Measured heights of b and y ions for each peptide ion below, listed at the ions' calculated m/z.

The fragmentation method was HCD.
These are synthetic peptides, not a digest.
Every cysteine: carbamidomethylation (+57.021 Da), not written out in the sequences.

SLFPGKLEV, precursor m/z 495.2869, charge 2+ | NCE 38
#1 201.123|100 <b2>
#2 642.382|93 <y6>
#3 321.695|63 <y6^2>
#4 545.329|31 <y5>
#5 488.308|19 <y4>
#6 118.086|17 <y1>
#7 789.451|10 <y7>
#8 360.213|6 <y3>
#9 247.129|4 <y2>
#10 445.245|3 <b4>
#11 743.445|3 <b7>
#12 348.192|2 <b3>
#13 872.488|2 <b8>
#14 372.226|1 <b7^2>

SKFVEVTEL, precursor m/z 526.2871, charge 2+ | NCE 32
#1 132.102|100 <y1>
#2 591.314|40 <b5>
#3 462.271|37 <b4>
#4 690.382|37 <b6>
#5 216.134|28 <b2>
#6 362.192|26 <y3>
#7 363.203|22 <b3>
#8 920.472|20 <b8>
#9 791.430|17 <b7>
#10 261.145|17 <y2>
#11 296.160|6 <b5^2>

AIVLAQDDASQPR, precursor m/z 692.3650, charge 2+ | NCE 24
#1 987.449|100 <y9>
#2 284.197|77 <b3>
#3 916.412|76 <y8>
#4 1100.533|53 <y10>
#5 272.172|46 <y2>
#6 185.128|43 <b2>
#7 788.353|43 <y7>
#8 600.304|37 <y11^2>
#9 397.281|31 <b4>
#10 550.770|26 <y10^2>
#11 468.318|24 <b5>
#12 673.326|16 <y6>
#13 1199.601|14 <y11>
#14 487.262|13 <y4>
#15 400.230|11 <y3>
#16 494.228|11 <y9^2>
#17 558.299|10 <y5>
#18 458.710|9 <y8^2>
#19 1112.558|6 <b11>
#20 596.377|6 <b6>
#21 897.468|5 <b9>
#22 711.404|4 <b7>
#23 984.500|3 <b10>
#24 826.430|2 <b8>
#25 175.119|2 <y1>
#26 656.846|1 <y12^2>

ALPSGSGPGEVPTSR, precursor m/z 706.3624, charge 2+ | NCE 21
#1 614.302|100 <y13^2>
#2 460.251|5 <y4>
#3 1227.596|3 <y13>
#4 842.437|3 <y8>
#5 952.473|3 <b11>
#6 899.458|2 <y9>
#7 559.320|2 <y5>
#8 185.128|2 <b2>
#9 513.267|2 <b6>
#10 1043.512|2 <y11>
#11 570.288|1 <b7>
#12 986.490|1 <y10>
#13 1130.544|1 <y12>
#14 853.405|1 <b10>
#15 670.844|1 <y14^2>
#16 688.362|1 <y6>
#17 426.235|1 <b5>
#18 369.213|1 <b4>
#19 522.259|1 <y11^2>
#20 282.181|1 <b3>
#21 175.119|1 <y1>
#22 565.775|1 <y12^2>
#23 262.151|1 <y2>
#24 363.199|1 <y3>
#25 745.384|1 <y7>
#26 421.722|1 <y8^2>
#27 724.362|1 <b9>
#28 1237.606|1 <b14>

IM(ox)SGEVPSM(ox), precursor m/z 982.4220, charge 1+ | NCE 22
#1 350.138|100 <y3>
#2 633.291|86 <b6>
#3 449.206|14 <y4>
#4 534.223|10 <b5>
#5 722.303|9 <y7>
#6 817.376|8 <b8>
#7 261.127|3 <b2>
#8 730.344|3 <b7>
#9 635.271|2 <y6>
#10 166.053|1 <y1>
#11 348.159|1 <b3>
#12 405.180|1 <b4>
#13 253.085|1 <y2>
#14 869.338|1 <y8>
#15 578.249|1 <y5>

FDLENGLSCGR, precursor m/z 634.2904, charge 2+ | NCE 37
#1 763.352|100 <y7>
#2 892.394|63 <y8>
#3 649.309|63 <y6>
#4 263.103|62 <b2>
#5 479.203|57 <y4>
#6 1005.478|27 <y9>
#7 592.287|20 <y5>
#8 1120.505|17 <y10>
#9 392.171|14 <y3>
#10 376.187|10 <b3>
#11 175.119|10 <y1>
#12 232.140|9 <y2>
#13 505.229|3 <b4>

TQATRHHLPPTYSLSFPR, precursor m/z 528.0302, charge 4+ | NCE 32
#1 506.272|100 <y4>
#2 945.501|42 <b8>
#3 272.172|23 <y2>
#4 619.356|23 <y5>
#5 706.388|22 <y6>
#6 473.254|21 <b8^2>
#7 419.240|20 <y3>
#8 620.831|18 <b11^2>
#9 175.119|18 <y1>
#10 702.363|13 <b12^2>
#11 521.781|11 <b9^2>
#12 435.229|10 <y7^2>
#13 745.879|8 <b13^2>
#14 416.712|7 <b7^2>
#15 832.417|6 <b7>
#16 695.358|6 <b6>
#17 613.316|5 <b16^3>
#18 230.114|5 <b2>
#19 348.183|4 <b6^2>
#20 348.190|4 <b9^3>
#21 869.452|4 <y7>
#22 570.307|4 <b10^2>
#23 310.182|4 <y5^2>
#24 627.336|3 <y16^3>
#25 558.299|3 <b5>
#26 253.640|2 <y4^2>
#27 582.806|2 <y10^2>
#28 414.223|2 <b11^3>